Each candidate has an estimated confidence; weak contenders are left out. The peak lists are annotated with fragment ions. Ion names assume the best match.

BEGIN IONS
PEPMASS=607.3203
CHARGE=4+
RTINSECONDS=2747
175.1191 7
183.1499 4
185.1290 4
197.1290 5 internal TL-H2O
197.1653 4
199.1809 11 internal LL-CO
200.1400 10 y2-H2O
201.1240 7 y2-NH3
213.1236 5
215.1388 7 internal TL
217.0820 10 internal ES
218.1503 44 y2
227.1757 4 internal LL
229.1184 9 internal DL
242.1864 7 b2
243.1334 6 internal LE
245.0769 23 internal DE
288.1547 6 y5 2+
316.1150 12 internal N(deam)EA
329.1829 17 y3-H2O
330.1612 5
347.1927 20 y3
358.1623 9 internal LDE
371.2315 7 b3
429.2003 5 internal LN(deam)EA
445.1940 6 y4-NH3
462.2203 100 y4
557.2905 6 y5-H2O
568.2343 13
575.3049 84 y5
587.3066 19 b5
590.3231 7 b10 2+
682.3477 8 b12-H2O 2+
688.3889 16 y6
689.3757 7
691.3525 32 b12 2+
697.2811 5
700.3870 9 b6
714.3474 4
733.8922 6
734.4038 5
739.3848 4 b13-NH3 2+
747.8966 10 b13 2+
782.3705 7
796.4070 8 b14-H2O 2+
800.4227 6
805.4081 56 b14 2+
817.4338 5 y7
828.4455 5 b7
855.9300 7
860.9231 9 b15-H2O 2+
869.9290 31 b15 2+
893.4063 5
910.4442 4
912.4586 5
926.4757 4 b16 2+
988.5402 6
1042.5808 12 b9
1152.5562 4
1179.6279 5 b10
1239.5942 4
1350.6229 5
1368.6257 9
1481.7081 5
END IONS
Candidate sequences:
1. KLESELQTLHSDLDELLN(deam)EAK: 99%
Molecular formula: C104H172N26O40
Mass error: +12.2 ppm
Backbone bonds with an ion: 15 of 20
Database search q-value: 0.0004
Neutral mass: 2425.252 Da
Order not shown by the fragments: K1-L2, S4-E5, T8-L9, S11-D12, A20-K21

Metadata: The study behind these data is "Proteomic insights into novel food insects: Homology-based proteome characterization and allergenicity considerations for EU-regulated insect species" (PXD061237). Six edible insect species were profiled by nanoflow LC-MS/MS to build homology-based protein databases and detect allergens. The design compares species rather than treatments. Sample details: material: dried whole insect powder. Peptides were generated by digestion with trypsin. The peptides were measured on Q Exactive HF.